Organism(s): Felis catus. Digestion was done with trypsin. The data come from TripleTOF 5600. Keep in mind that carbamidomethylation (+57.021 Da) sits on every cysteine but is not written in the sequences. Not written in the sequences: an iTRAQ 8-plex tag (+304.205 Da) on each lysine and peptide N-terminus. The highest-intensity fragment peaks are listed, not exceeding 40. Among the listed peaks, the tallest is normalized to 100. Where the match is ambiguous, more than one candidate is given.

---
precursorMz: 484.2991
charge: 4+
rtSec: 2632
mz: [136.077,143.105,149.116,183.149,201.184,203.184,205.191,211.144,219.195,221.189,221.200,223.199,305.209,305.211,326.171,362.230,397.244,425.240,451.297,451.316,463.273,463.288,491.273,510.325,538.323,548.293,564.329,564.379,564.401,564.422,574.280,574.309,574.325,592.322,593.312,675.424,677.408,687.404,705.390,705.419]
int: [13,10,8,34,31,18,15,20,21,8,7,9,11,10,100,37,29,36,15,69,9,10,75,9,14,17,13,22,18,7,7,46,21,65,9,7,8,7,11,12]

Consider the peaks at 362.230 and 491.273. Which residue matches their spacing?
The separation is 129.043, consistent with glutamate (E) at residue mass 129.043.

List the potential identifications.
GETIPLDVLQIK
Confidence in the match: almost certain, 99%

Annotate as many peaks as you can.
- internal IP-28, 183.149
- internal IP, 211.144
- intact tag, 305.211
- internal PLD, 326.171
- b1, 362.230
- internal PLDV, 425.240
- y1, 451.316
- a2, 463.288
- b2, 491.273
- y6(2+), 510.325
- internal PLDVL, 538.323
- a3, 564.329
- y2, 564.401
- b3-18, 574.309
- b3, 592.322
- y3-17, 675.424
- a4, 677.408
- b4-18, 687.404
- b4, 705.419

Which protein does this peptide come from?
Acylglycerol kinase, mitochondrial (AGK, A0ABI7YVQ5), residues 185 to 196.

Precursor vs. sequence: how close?
From the calculated m/z, 484.3000, an error of -1.9 ppm follows.